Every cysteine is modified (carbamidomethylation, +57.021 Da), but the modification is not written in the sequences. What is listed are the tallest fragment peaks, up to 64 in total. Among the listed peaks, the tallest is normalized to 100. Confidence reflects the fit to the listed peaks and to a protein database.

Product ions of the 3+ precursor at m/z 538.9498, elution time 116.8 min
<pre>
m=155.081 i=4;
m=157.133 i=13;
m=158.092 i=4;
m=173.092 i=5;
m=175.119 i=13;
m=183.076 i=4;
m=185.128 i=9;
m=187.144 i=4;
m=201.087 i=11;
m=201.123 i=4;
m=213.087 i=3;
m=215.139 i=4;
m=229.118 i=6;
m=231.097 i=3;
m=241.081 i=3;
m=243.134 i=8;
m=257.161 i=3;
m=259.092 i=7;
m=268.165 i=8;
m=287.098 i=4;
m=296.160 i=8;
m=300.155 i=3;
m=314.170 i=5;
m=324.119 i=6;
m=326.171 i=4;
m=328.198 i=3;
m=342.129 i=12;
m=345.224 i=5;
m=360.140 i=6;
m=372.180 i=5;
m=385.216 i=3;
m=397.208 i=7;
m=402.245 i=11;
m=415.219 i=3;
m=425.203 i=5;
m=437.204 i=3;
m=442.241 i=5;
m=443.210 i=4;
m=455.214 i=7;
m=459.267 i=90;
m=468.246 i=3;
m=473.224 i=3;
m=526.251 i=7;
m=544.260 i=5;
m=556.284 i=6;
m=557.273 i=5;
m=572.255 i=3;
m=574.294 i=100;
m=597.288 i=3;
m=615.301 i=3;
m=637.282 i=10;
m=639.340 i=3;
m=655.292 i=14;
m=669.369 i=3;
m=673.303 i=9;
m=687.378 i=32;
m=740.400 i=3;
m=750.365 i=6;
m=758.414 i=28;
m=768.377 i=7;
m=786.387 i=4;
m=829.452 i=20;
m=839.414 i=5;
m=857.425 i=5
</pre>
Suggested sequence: EAIEETLAALDGGGLR, almost certain, 99%
Chemical formula: C68H115N19O26; Monoisotopic mass: 1613.8261 Da; Share of listed intensity explained: 86%; Source protein: 2,3,4,5-tetrahydropyridine-2,6-dicarboxylate N-succinyltransferase (dapD, Q5LN75); Organism: Ruegeria pomeroyi; Precursor neutral mass: 1613.828 Da
Fragment matches: [(574.294, "y6"), (459.267, "y5"), (687.378, "y7"), (758.414, "y8"), (829.452, "y9"), (655.292, "b6-H2O"), (157.133, "AI-CO internal"), (175.119, "y1"), (342.129, "EET-H2O internal"), (402.245, "y4"), (201.087, "b2"), (673.303, "b6"), (185.128, "AI internal"), (243.134, "IE internal"), (296.160, "b3-H2O"), (768.377, "b7-H2O"), (259.092, "EE internal"), (556.284, "y6-H2O"), (229.118, "LD internal"), (360.140, "EET internal"), (173.092, "a2"), (839.414, "b8-H2O"), (314.170, "b3"), (425.203, "b4-H2O"), (544.260, "a5"), (857.425, "b8"), (345.224, "y3"), (557.273, "y6-NH3"), (442.241, "y5-NH3"), (287.098, "DGGG internal"), (215.139, "TL internal"), (158.092, "y1-NH3"), (183.076, "b2-H2O"), (786.387, "b7"), (187.144, "TL-CO internal"), (443.210, "b4"), (201.123, "LD-CO internal"), (385.216, "y4-NH3"), (415.219, "a4"), (231.097, "ET internal"), (241.081, "EE-H2O internal"), (213.087, "ET-H2O internal"), (300.155, "ALD internal"), (328.198, "y3-NH3"), (740.400, "y8-H2O"), (669.369, "y7-H2O"), (473.224, "IEET internal"), (572.255, "b5")]

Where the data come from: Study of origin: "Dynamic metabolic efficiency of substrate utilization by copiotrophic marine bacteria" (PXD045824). Species listed for the study: Alteromonas macleodii and Ruegeria pomeroyi DSS-3. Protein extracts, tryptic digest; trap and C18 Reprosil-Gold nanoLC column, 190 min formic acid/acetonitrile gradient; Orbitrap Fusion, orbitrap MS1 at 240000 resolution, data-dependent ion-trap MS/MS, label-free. The sample: strain: DSS-3; material: cells; medium: acetate. Proteins were proteolysed with trypsin. Spectra from Orbitrap Fusion.